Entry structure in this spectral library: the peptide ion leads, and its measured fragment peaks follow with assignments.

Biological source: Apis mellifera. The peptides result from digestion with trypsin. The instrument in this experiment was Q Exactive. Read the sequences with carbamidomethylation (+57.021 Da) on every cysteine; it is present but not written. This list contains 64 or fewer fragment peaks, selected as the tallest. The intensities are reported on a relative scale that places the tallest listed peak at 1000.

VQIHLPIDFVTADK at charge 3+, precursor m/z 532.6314
110.07=216 (Imm-H), 120.08=498 (Imm-F), 129.10=259 (y1-18), 130.09=148 (y1-17)
133.09=39, 136.08=169, 147.10=34, 147.11=319 (y1)
155.08=38, 159.09=59, 175.12=67, 177.04=36
183.15=187, 185.16=39, 197.13=43, 199.99=450
200.02=332, 201.12=53, 211.14=84, 223.15=50
226.12=54, 228.13=68 (b2), 235.11=47, 239.09=62
247.14=60, 251.15=94, 262.14=62 (y2), 263.10=61
324.23=57 (int. LPI), 333.18=57 (y3), 362.17=48, 379.21=60 (int. QIH)
392.53=50, 430.33=71, 434.22=348 (y4), 437.31=89
448.34=1000, 450.28=86 (a4), 475.27=77, 478.27=94 (b4)
484.32=84, 550.39=67, 591.35=123 (b5), 598.37=59
795.38=152
Certainty: 99%

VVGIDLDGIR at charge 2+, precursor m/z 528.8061
110.07=248, 115.09=31, 120.08=275, 129.10=354 (int. VG-28)
130.09=121, 136.08=433, 143.12=117 (int. GI-28), 145.06=27 (int. DG-28)
147.11=182, 157.10=28 (int. VG), 157.13=36, 159.08=32
171.11=39 (int. GI), 171.15=618 (a2), 173.05=40 (int. DG), 173.13=381
175.12=262 (y1), 183.15=35, 185.13=25, 185.16=32
187.07=28, 197.13=32, 199.14=195 (b2), 199.18=137
201.12=127 (int. ID-28), 215.14=25, 227.17=94, 229.12=30 (int. ID)
240.10=33, 240.13=35, 243.13=31, 244.17=38
249.16=94, 251.15=36, 256.16=128 (b3), 257.12=45
258.14=42, 286.14=38 (int. GID), 296.20=28, 302.13=32
310.18=48, 315.18=51, 345.22=491 (y3), 415.19=27
444.28=48, 460.25=253 (y4), 499.29=40, 573.33=437 (y5)
590.26=29, 646.05=33, 664.37=32, 688.36=266 (y6)
689.35=37, 708.59=63, 718.38=30, 727.44=33
760.41=35, 778.39=37, 779.38=34, 797.43=73
828.49=76, 854.51=54, 858.47=1000 (y8), 957.52=74
Certainty: 99%

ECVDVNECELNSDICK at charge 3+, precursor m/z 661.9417
110.07=158, 120.08=119, 129.07=328, 129.10=452 (y1-18)
130.09=297 (y1-17), 133.04=344 (Imm-C(cam)), 136.08=116, 147.11=401 (y1)
155.08=108, 175.12=128, 181.06=133, 183.15=124
187.11=126 (int. VD-28), 187.14=98, 199.07=187, 201.12=122 (int. DI-28)
202.08=132 (int. NS), 215.10=111 (int. VD), 226.08=118, 229.12=116 (int. DI)
244.07=169, 244.17=66, 260.20=128, 262.09=107 (a2)
272.07=651 (b2-18), 290.08=401 (b2), 290.11=72 (y2-17), 294.18=208
298.14=68, 306.12=138, 307.14=939 (y2), 317.11=165 (int. NSD)
371.14=299 (b3-18), 375.14=201 (int. CVD), 413.17=140, 420.16=197
420.23=315 (y3), 430.20=133 (int. LNSD), 458.18=140, 486.16=668 (b4-18)
491.24=142, 504.18=235 (b4), 514.24=141, 519.23=154
535.25=155 (y4), 557.25=73, 585.23=68 (b5-18), 603.24=180 (b5)
622.29=559 (y5), 634.26=203, 717.29=78 (b6), 719.30=292 (y6-17)
736.33=1000 (y6), 805.37=91, 807.41=489, 828.32=81 (b7-18)
832.38=92 (y7-17), 849.41=697 (y7), 883.41=76, 960.43=76
978.45=352 (y8), 999.50=203, 1012.46=242, 1064.40=74
Certainty: 99%

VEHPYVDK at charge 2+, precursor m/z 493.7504
110.07=1000 (Imm-H), 129.10=665 (y1-18), 130.09=539 (y1-17), 136.08=71 (Imm-Y)
141.10=296, 147.11=354 (y1), 157.10=141, 175.11=90
175.12=321, 186.12=143, 199.11=100, 201.00=128
201.12=195 (a2), 203.10=96, 209.10=75, 216.10=115
221.10=72, 226.12=100, 227.10=78, 233.13=192
235.12=140, 244.09=161, 249.10=127, 260.20=77
261.12=369, 262.14=240 (y2), 267.11=162, 295.10=76
307.14=95, 322.19=95, 342.13=79, 348.17=103 (b3-18)
360.19=145 (int. PYV), 361.21=214 (y3), 366.18=279 (b3), 378.18=129
379.70=99 (y6(2+)), 380.17=241, 444.30=249, 472.25=96
475.22=254 (int. PYVD), 515.24=206, 524.27=180 (y4), 594.26=130
611.32=91, 621.32=919 (y5), 626.29=70 (b5), 628.32=151
643.30=98, 644.30=249, 660.37=163, 665.29=101
671.35=76, 730.36=89, 731.43=169, 740.37=176 (y6-18)
741.41=117, 767.42=140, 768.40=303, 785.42=981
789.41=266, 802.48=204, 886.46=604, 987.52=512
Certainty: 99%

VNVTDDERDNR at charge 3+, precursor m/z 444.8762
112.09=69 (Imm-R-17), 119.08=75, 127.09=81, 129.10=793
130.09=238, 133.04=75, 147.11=174, 149.04=227
158.09=176 (y1-17), 169.10=185, 175.12=366 (y1), 186.12=180 (a2)
195.11=84, 197.09=115 (b2-17), 200.40=321, 212.10=79
222.12=43, 225.04=111, 230.11=126, 240.13=241
243.13=48, 258.14=235, 272.14=198 (y2-17), 276.16=49
280.65=47 (y4(2+)), 289.16=811 (y2), 324.99=105, 341.02=773
359.03=1000, 387.19=208, 392.17=94, 401.18=95 (int. DER)
427.23=241, 430.19=50 (int. NVTD), 435.27=109, 435.75=45
470.22=100, 487.25=52, 493.22=299, 533.29=121
541.26=47, 558.29=57, 592.28=101, 644.32=120
649.34=56, 662.34=177, 689.33=585 (y5), 775.42=149
804.36=225 (y6), 809.39=64, 831.34=105, 846.46=121
902.35=49 (y7-17), 919.38=62 (y7), 928.35=54, 945.38=145
950.41=115, 975.50=119, 1003.41=100 (y8-17), 1020.43=243 (y8)
1119.50=243 (y9), 1203.57=482, 1216.52=222 (y10-17), 1233.53=245 (y10)
Certainty: 99%